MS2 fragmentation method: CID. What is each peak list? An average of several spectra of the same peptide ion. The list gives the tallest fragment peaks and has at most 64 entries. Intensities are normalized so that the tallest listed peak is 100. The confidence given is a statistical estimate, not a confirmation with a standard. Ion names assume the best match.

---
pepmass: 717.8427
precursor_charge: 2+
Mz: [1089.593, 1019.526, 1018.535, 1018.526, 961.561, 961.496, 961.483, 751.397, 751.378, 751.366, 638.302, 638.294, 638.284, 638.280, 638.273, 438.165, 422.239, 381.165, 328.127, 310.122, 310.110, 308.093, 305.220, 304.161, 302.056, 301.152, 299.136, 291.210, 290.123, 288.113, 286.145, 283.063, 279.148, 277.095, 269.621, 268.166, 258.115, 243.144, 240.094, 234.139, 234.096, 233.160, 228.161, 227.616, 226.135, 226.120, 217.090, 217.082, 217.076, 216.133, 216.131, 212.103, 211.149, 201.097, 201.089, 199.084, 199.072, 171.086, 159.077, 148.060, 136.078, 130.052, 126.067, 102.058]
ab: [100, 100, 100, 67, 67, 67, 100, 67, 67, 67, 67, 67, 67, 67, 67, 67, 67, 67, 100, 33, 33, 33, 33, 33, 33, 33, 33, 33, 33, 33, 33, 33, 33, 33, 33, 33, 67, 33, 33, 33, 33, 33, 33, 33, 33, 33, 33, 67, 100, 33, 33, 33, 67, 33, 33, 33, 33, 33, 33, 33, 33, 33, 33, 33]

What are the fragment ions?
| m/z | ion |
|---|---|
| 638.28 | y6 |
| 751.37 | y7 |
| 961.50 | y9 |
| 1018.53 | y10 |
| 217.08 | b2 |
| 216.13 | y2-H2O |
| 199.07 | b2-H2O |
| 102.06 | imm E |

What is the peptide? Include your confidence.
ESEAGPLIADSMSK
Confidence: very strong, 99%
Other contenders: none close

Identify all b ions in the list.
b2.

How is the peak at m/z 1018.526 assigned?
The ion at m/z 1018.526 is y10, corresponding to the last 10 residues (GPLIADSMSK), charge 1+.

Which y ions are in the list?
y6, y7, y9 and y10.